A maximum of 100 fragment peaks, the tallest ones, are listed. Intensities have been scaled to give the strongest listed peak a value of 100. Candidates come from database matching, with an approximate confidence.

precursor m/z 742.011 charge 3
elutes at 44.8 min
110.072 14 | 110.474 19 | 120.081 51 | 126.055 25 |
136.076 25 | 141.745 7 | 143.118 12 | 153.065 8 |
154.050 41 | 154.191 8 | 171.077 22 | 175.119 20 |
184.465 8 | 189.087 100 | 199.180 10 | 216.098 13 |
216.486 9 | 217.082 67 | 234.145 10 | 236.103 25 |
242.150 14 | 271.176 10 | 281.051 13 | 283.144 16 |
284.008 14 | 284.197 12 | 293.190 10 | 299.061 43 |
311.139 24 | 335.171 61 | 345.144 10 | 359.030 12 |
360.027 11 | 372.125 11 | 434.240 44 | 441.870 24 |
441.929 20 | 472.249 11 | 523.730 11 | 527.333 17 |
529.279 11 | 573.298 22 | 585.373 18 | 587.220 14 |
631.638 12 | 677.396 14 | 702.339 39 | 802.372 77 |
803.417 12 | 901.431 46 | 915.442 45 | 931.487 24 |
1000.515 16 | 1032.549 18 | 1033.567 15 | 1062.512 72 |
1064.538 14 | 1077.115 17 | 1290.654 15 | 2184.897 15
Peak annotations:
y2 +SK	234.145
y4 +HT	472.249
y5 +T	573.298
y6 +E	702.339
y8 +NV	915.442
y9 +F	1062.512
b2 +SE	217.082
a2	189.087
immonium H	110.072
immonium F	120.081
Call: SESQEEMLQVFNVETHTSK with an M+1 precursor
Conf.: very likely, 85%
Monoisotopic mass: 2222.0161 Da
Share of listed intensity explained: 31%
Backbone bonds with an ion: 7 of 18
Protein's organism: Homo sapiens

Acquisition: Sampled organism(s): Homo sapiens. The peptides come from proteins digested with trypsin. Dissociation method: HCD.